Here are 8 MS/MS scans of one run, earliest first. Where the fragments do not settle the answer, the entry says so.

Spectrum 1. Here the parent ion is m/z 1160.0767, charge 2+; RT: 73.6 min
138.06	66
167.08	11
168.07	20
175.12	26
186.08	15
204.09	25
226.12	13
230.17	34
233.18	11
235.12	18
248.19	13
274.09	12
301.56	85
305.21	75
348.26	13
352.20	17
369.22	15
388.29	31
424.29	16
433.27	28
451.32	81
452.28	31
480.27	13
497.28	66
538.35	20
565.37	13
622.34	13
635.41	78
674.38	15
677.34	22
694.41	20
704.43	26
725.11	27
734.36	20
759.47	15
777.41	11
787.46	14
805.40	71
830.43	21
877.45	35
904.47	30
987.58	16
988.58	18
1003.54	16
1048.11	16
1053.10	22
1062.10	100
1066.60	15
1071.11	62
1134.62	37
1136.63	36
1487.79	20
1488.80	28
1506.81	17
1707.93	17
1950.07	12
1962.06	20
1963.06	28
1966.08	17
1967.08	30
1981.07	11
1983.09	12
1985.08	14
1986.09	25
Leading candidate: [TMTpro]-FLEQSRS[Phospho]PSVS[Phospho]PSK[TMTpro] isolated at M+2 (prob. 0.65); alternatively [TMTpro]-FLEQS[Phospho]RSPSVS[Phospho]PSK[TMTpro] isolated at M+2 (prob. 0.05)
Localization is not certain.
Neutral mass: 2318.139 Da (M+2 peak)
Peak annotations for the first candidate: y(1)+ at 451.32, y(2)+ at 538.35, y(3)+ at 635.41, b(1)+ at 452.28, b(2)+ at 565.37, b(3)+ at 694.41, y(4)-H3PO4+ at 704.43, y(7)-H3PO4+ at 987.58, b(7)-H3PO4+ at 1134.62, a(1)+ at 424.29, cleaved tag at 305.21, y(7)-H3PO4+ isotope at 988.58

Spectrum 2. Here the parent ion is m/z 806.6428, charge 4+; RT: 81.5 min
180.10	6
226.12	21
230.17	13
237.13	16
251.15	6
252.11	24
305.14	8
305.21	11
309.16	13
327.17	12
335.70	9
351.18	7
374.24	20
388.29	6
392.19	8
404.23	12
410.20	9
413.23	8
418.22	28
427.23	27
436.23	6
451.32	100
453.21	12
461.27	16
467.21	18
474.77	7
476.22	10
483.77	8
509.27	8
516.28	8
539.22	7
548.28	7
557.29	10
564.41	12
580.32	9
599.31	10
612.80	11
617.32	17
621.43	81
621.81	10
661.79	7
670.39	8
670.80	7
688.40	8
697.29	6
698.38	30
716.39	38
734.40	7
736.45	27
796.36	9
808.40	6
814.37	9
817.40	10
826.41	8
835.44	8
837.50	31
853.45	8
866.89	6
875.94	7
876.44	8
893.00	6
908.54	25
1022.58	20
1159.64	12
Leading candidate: [TMTpro]-S[Phospho]SSS[Phospho]VHLM[Oxidation]EPQTTVVHNATDGIK[TMTpro] isolated at M+1 (prob. 0.50); alternatively [TMTpro]-S[Phospho]SS[Phospho]SVHLM[Oxidation]EPQTTVVHNATDGIK[TMTpro] isolated at M+1 (prob. 0.30); alternatively [TMTpro]-SS[Phospho]SS[Phospho]VHLM[Oxidation]EPQTTVVHNATDGIK[TMTpro] isolated at M+1 (prob. 0.05)
Localization is not certain.
Neutral mass: 3222.542 Da (M+1 peak)
Peak annotations for the first candidate: y(1)+ at 451.32, y(2)+ at 564.41, y(3)+ at 621.43, y(4)+ at 736.45, y(5)+ at 837.50, y(6)+ at 908.54, y(7)+ at 1022.58, y(8)+ at 1159.64, y(8)++ at 580.32, y(14)++ at 893.00, y(10)-H2O++ at 670.39, b(2)-H3PO4+ at 461.27, b(5)-H3PO4+ at 814.37, b(6)-H3PO4++ at 476.22, b(9)-H3PO4++ at 670.80, int. PQT-H2O at 309.16, int. PQT at 327.17, int. VHN at 351.18, cleaved tag at 305.21

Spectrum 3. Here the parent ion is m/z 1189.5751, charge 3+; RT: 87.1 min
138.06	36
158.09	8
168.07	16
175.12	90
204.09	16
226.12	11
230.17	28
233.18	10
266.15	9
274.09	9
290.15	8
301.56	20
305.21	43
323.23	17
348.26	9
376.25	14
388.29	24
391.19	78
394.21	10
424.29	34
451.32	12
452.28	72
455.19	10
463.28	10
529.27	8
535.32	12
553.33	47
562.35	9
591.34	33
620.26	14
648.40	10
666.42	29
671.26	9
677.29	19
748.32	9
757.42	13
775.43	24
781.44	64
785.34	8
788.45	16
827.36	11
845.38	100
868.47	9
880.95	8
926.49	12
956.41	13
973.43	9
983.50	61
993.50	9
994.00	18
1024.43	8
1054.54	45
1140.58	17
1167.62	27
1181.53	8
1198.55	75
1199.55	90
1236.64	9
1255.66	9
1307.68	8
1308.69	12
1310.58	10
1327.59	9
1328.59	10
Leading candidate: [TMTpro]-FTIDSDAISASS[Phospho]PEK[TMTpro]EPQQPAGGGDTDR isolated at M+2 (prob. 0.65); alternatively [TMTpro]-FTIDSDAIS[Phospho]ASSPEK[TMTpro]EPQQPAGGGDTDR isolated at M+2 (prob. 0.15); alternatively [TMTpro]-FTIDSDAISAS[Phospho]SPEK[TMTpro]EPQQPAGGGDTDR isolated at M+2 (prob. 0.15)
Localization is not certain.
Neutral mass: 3565.703 Da (M+2 peak)
Peak annotations for the first candidate: y(1)+ at 175.12, y(2)+ at 290.15, y(3)+ at 391.19, y(6)+ at 620.26, y(7)+ at 677.29, y(8)+ at 748.32, y(9)+ at 845.38, y(10)+ at 973.43, y(12)+ at 1198.55, y(13)+ at 1327.59, y(16)++ at 993.50, y(20)++ at 1199.55, b(1)+ at 452.28, b(2)+ at 553.33, b(3)+ at 666.42, b(4)+ at 781.44, b(5)+ at 868.47, b(6)+ at 983.50, b(7)+ at 1054.54, b(8)+ at 1167.62, y(1)-NH3+ at 158.09, y(9)-H2O+ at 827.36, y(10)-NH3+ at 956.41, b(2)-H2O+ at 535.32, b(3)-H2O+ at 648.40, b(9)-H2O+ at 1236.64, b(10)-H2O+ at 1307.68, a(1)+ at 424.29, int. PQ at 226.12, int. PAGGGD at 455.19, int. EK[TMTpro] at 562.35, int. PEK[TMTpro]E at 788.45, cleaved tag at 305.21, y(16)++ isotope at 994.00, b(10)-H2O+ isotope at 1308.69, y(13)+ isotope at 1328.59

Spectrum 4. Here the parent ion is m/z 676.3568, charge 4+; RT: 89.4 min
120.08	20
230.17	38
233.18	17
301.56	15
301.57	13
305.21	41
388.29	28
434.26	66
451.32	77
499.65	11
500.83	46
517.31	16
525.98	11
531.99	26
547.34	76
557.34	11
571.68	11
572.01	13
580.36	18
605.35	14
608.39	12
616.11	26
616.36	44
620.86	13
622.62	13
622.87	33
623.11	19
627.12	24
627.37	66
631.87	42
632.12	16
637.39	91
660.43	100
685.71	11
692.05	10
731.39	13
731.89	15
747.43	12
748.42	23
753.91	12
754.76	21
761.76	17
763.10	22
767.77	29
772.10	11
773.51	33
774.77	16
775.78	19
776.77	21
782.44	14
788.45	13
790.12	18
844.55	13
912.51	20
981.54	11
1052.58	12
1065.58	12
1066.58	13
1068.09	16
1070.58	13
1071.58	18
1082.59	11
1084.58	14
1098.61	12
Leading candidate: [TMTpro]-ELLLARPTS[Phospho]RTS[Phospho]FQGEK[TMTpro] isolated at M+1 (prob. 0.35); alternatively [TMTpro]-ELLLARPT[Phospho]SRTS[Phospho]FQGEK[TMTpro] isolated at M+1 (prob. 0.20); alternatively [TMTpro]-ELLLARPTS[Phospho]RT[Phospho]SFQGEK[TMTpro] isolated at M+1 (prob. 0.15); alternatively [TMTpro]-ELLLARPT[Phospho]S[Phospho]RTSFQGEK[TMTpro] isolated at M+1 (prob. 0.10)
Localization is not certain.
Neutral mass: 2701.398 Da (M+1 peak)
Peak annotations for the first candidate: y(1)+ at 451.32, y(2)+ at 580.36, y(3)+ at 637.39, y(5)+ at 912.51, b(1)+ at 434.26, b(2)+ at 547.34, b(3)+ at 660.43, b(4)+ at 773.51, b(5)+ at 844.55, b(6)++ at 500.83, y(4)-H2O+ at 747.43, y(4)-NH3+ at 748.42, y(6)-H3PO4+ at 981.54, y(7)-H3PO4+ at 1082.59, F immonium at 120.08, cleaved tag at 305.21

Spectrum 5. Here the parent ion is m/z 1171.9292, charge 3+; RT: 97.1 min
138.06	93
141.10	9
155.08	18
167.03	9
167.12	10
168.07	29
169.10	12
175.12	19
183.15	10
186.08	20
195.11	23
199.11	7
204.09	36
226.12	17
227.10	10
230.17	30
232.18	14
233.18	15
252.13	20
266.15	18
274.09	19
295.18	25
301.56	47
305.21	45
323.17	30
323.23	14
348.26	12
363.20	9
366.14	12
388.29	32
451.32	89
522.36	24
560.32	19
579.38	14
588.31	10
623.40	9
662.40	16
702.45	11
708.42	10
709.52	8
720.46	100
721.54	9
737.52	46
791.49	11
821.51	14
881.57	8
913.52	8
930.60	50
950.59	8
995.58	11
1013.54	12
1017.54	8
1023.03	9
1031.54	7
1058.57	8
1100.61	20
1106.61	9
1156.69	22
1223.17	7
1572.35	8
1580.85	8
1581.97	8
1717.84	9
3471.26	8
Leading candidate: [TMTpro]-K[TMTpro]GSS[Phospho]EES[Phospho]VDEDRGLVPEPLPTAK[TMTpro] isolated at M+1 (prob. 0.95)
PTMs: a TMTpro tag on the N-terminus, a TMTpro tag on K1, phosphorylation on S4, phosphorylation on S7 and a TMTpro tag on K23
Calculated mass: 3511.7670 Da
Neutral mass: 3512.766 Da (M+1 peak)
Peak annotations: y(1)+ at 451.32, y(2)+ at 522.36, y(3)+ at 623.40, y(4)+ at 720.46, y(6)+ at 930.60, y(8)+ at 1156.69, y(12)+ at 1581.97, y(12)++ at 791.49, y(14)++ at 913.52, b(1)+ at 737.52, b(3)+ at 881.57, y(4)-H2O+ at 702.45, b(4)-H3PO4+ at 950.59, b(4)-NH3+ at 1031.54, a(1)+ at 709.52, cleaved tag at 305.21

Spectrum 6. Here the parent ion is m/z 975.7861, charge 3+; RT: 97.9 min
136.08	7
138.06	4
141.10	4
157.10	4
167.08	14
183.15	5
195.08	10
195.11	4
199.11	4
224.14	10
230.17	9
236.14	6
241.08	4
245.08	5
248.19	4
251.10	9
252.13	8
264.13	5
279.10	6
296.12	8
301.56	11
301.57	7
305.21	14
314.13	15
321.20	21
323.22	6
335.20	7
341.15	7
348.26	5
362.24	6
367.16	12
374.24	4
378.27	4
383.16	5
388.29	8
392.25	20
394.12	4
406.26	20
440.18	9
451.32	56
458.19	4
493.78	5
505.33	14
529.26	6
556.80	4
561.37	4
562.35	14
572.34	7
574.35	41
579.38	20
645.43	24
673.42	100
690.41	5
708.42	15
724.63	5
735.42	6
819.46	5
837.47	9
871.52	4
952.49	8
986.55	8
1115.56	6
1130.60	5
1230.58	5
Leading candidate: [TMTpro]-SLS[Phospho]VPTDSGVT[Phospho]SVDYDEEQK[TMTpro] isolated at M+1 (prob. 0.50); alternatively [TMTpro]-SLS[Phospho]VPTDSGVTS[Phospho]VDYDEEQK[TMTpro] isolated at M+1 (prob. 0.40)
Localization is not certain.
Neutral mass: 2924.336 Da (M+1 peak)
Peak annotations for the first candidate: y(1)+ at 451.32, y(2)+ at 579.38, y(3)+ at 708.42, y(4)+ at 837.47, y(5)+ at 952.49, y(6)+ at 1115.56, y(7)+ at 1230.58, b(1)+ at 392.25, b(2)+ at 505.33, y(2)-H2O+ at 561.37, y(2)-NH3+ at 562.35, y(3)-H2O+ at 690.41, y(4)-H2O+ at 819.46, b(3)-H3PO4+ at 574.35, b(4)-H3PO4+ at 673.42, b(6)-H3PO4+ at 871.52, b(7)-H3PO4+ at 986.55, b(9)-H3PO4+ at 1130.60, int. GV at 157.10, int. PT at 199.11, int. DE at 245.08, int. DY-CO at 251.10, int. DY at 279.10, int. PTD-H2O at 296.12, int. PTD at 314.13, int. DYD at 394.12, int. PTDSG at 458.19, Y immonium at 136.08, cleaved tag at 305.21

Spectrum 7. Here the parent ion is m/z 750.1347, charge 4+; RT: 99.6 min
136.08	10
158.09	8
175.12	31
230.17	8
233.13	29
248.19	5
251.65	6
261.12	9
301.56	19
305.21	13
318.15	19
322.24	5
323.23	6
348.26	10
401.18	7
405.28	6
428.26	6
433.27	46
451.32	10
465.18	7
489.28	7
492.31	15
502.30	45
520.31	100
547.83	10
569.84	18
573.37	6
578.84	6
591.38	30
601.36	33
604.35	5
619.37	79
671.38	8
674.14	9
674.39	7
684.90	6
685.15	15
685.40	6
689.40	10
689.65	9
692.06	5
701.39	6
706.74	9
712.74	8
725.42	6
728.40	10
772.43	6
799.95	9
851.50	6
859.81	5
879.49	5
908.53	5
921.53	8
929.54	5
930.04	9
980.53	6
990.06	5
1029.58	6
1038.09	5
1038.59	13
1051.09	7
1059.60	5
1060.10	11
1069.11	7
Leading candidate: [TMTpro]-QSVPYGM[Oxidation]AAVIRS[Phospho]PLRT[Phospho]SINSLR isolated at M+1 (prob. 0.50); alternatively [TMTpro]-QSVPYGM[Oxidation]AAVIRS[Phospho]PLRTS[Phospho]INSLR isolated at M+1 (prob. 0.35)
Localization is not certain.
Neutral mass: 2996.510 Da (M+1 peak)
Peak annotations for the first candidate: y(1)+ at 175.12, y(4)+ at 489.28, y(6)+ at 689.40, b(1)+ at 433.27, b(2)+ at 520.31, b(3)+ at 619.37, b(5)+ at 879.49, y(1)-NH3+ at 158.09, y(6)-H2O+ at 671.38, y(7)-H3PO4+ at 772.43, y(10)-H3PO4++ at 569.84, b(2)-H2O+ at 502.30, b(3)-H2O+ at 601.36, a(1)+ at 405.28, a(2)+ at 492.31, a(3)+ at 591.38, a(5)+ at 851.50, int. PY-CO at 233.13, int. PY at 261.12, int. PYG at 318.15, int. PYGM[Oxidation] at 465.18, Y immonium at 136.08, cleaved tag at 305.21

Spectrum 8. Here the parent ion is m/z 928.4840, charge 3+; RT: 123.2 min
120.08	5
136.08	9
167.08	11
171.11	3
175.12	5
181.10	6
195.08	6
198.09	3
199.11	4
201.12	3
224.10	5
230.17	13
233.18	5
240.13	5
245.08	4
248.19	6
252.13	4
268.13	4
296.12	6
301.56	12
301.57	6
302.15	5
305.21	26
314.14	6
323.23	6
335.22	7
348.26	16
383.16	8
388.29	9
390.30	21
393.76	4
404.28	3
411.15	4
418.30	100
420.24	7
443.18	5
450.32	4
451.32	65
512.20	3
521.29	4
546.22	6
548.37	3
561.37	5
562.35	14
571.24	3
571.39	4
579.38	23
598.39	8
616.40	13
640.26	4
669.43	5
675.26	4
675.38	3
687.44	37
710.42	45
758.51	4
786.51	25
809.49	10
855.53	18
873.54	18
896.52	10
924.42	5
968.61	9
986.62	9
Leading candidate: [TMTpro]-LPTAVSLYS[Phospho]PTDEQSVMQK[TMTpro] isolated at M+1 (prob. 0.85); alternatively [TMTpro]-LPTAVSLY[Phospho]SPTDEQSVMQK[TMTpro] isolated at M+1 (prob. 0.05); alternatively [TMTpro]-LPTAVSLYSPT[Phospho]DEQSVMQK[TMTpro] isolated at M+1 (prob. 0.05)
Localization is not certain.
PTMs: a TMTpro tag on the N-terminus, phosphorylation on S9 and a TMTpro tag on K19
Calculated mass: 2781.4157 Da
Neutral mass: 2782.430 Da (M+1 peak)
Peak annotations for the first candidate: y(1)+ at 451.32, y(2)+ at 579.38, y(3)+ at 710.42, y(4)+ at 809.49, y(5)+ at 896.52, b(1)+ at 418.30, b(3)+ at 616.40, b(4)+ at 687.44, b(5)+ at 786.51, b(6)+ at 873.54, b(7)+ at 986.62, y(2)-H2O+ at 561.37, y(2)-NH3+ at 562.35, b(3)-H2O+ at 598.39, b(4)-H2O+ at 669.43, b(6)-H2O+ at 855.53, b(7)-H2O+ at 968.61, a(1)+ at 390.30, a(5)+ at 758.51, int. AV at 171.11, int. PT-H2O at 181.10, int. PT at 199.11, int. SL at 201.12, int. DE at 245.08, int. PTD-H2O at 296.12, int. PTD at 314.14, int. PTDE at 443.18, int. PTDEQ at 571.24, Y immonium at 136.08, cleaved tag at 305.21

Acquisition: Sampled organism(s): Mus musculus. Brains lysed, digested, labeled with 16 TMT tags and pooled; basic pH RP fractionation, 95% phosphopeptide enrichment and 5% whole proteome; nano-LC 2.5 h (proteome) or 4 h (phospho) gradient on Q Exactive HF. Recorded for this sample: material: brain. Proteins were digested with trypsin. Acquisition details: instrument Q Exactive HF, fragmentation HCD.